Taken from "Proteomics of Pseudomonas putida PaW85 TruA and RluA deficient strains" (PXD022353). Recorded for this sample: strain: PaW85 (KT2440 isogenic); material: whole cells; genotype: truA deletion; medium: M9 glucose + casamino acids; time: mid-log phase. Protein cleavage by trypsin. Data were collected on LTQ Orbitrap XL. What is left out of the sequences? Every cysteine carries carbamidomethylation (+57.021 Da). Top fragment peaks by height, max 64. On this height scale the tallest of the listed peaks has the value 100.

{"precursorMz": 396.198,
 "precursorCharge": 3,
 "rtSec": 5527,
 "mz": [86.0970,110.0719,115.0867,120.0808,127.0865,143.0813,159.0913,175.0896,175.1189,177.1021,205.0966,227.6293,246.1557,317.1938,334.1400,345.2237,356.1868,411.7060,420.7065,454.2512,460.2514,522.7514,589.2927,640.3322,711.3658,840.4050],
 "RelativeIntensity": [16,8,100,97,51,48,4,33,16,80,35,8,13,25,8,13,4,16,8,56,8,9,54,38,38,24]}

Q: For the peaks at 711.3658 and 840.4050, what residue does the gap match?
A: Gap 129.0392: glutamate (E), residue mass 129.0426.

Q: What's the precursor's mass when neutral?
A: 1185.572 Da, calculated as (m/z − 1.00728) × 3.

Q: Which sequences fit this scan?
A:
* AAGFEAWHAAR (firm)

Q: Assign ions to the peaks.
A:
175.1189,y1
246.1557,y2
317.1938,y3
454.2512,y4
227.6293,y4++
640.3322,y5
711.3658,y6
356.1868,y6++
840.4050,y7
420.7065,y7++
522.7514,y9++
143.0813,b2
411.7060,y7-H2O++
115.0867,a2
177.1021,int GF-CO
205.0966,int GF
334.1400,int GFE
110.0719,H immonium
120.0808,F immonium
159.0913,W immonium

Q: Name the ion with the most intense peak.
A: It is a2 at m/z 115.0867: the first 2 residues (AA), charge 1+, minus CO.

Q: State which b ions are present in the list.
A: b2.

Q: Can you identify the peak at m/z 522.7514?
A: For m/z 522.7514, the assignment is y9++: the last 9 residues (GFEAWHAAR), charge 2+.

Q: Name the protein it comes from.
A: Flavodoxin-like domain-containing protein (PP_4628, Q88E40), residues 27 to 37.